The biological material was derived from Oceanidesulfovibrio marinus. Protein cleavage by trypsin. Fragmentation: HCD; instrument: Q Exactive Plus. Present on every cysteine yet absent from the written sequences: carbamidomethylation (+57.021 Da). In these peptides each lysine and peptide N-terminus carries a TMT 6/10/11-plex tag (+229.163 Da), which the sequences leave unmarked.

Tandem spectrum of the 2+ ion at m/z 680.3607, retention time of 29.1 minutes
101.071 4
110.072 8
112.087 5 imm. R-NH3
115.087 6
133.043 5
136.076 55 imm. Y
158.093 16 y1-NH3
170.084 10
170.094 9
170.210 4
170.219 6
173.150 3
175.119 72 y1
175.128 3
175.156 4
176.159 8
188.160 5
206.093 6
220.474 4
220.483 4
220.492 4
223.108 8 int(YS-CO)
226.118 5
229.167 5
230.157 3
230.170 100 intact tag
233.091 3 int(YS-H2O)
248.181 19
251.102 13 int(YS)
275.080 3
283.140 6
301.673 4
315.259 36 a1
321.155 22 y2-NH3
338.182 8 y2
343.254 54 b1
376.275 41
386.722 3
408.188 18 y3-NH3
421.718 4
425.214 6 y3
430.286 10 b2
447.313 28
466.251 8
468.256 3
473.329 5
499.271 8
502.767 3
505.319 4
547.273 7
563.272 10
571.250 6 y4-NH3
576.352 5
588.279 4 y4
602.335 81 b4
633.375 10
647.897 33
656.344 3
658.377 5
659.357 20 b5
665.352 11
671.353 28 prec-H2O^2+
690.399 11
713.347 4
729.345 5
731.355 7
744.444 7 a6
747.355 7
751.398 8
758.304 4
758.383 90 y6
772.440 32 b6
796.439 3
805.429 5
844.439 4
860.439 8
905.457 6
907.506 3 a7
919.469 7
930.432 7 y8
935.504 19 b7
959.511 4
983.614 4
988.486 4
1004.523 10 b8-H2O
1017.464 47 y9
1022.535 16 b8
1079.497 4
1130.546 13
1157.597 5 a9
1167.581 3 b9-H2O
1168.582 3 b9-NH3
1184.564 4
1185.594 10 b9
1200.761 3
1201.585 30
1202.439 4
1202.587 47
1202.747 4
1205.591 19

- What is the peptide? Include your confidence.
  ISGN[+0.9840]GLYSYR
How sure: 0.99
Alternatives: none